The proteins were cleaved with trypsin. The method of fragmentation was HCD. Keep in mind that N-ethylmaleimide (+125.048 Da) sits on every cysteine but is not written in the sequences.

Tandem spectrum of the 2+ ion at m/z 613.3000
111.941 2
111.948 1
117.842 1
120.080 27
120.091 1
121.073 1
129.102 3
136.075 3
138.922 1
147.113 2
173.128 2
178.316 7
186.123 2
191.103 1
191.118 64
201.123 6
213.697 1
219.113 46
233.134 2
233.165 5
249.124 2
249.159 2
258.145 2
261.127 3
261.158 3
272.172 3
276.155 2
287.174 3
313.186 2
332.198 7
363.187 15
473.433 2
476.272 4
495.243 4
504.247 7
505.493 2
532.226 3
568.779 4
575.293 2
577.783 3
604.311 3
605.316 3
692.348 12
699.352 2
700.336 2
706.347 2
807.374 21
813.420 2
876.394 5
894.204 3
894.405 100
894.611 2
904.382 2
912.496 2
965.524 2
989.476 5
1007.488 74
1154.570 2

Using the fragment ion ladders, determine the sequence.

The precursor is at m/z 613.3000, its charge is 2+, and its neutral mass is 1224.585 Da.

The y series is read from the C-terminus and starts from water plus a proton (19.018):
y1 147.113: +128.095 = K
y2 276.155: +129.042 = E
y3 363.187: +87.032 = S
y4 476.272: +113.085 = L/I
y5 605.316: +129.044 = E
y6 692.348: +87.032 = S
y7 807.374: +115.026 = D
y8 894.405: +87.031 = S
y9 1007.488: +113.083 = L/I
y10 1154.570: +147.082 = F
From: last y ion; to: whole peptide (MH+); difference: 71.02 = A

From a start of one proton (1.007), the b ions read from the N-terminal end:
b2 219.113: +218.106 = possibly A + F (order not shown)
b3 332.198: +113.085 = L/I

The matched peptide reads AFLSDSEISEK and has a calculated mass of 1224.587 Da. These steps cannot tell L from I.

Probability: 99%
Explained peaks: imm(F) at 120.080, y1-H2O at 129.102, y1 at 147.113, int(LS-CO) at 173.128, a2 at 191.118, int(LS) at 201.123, b2 at 219.113, int(FL-CO) at 233.165, y2-H2O at 258.145, int(FL) at 261.158, y2 at 276.155, b3 at 332.198, y3 at 363.187, y4 at 476.272, y9-H2O(2+) at 495.243, y9(2+) at 504.247, y10-H2O(2+) at 568.779, y10(2+) at 577.783, y5 at 605.316, y6 at 692.348, y7 at 807.374, y8-H2O at 876.394, y8 at 894.405, y9-H2O at 989.476, y9 at 1007.488, y10 at 1154.570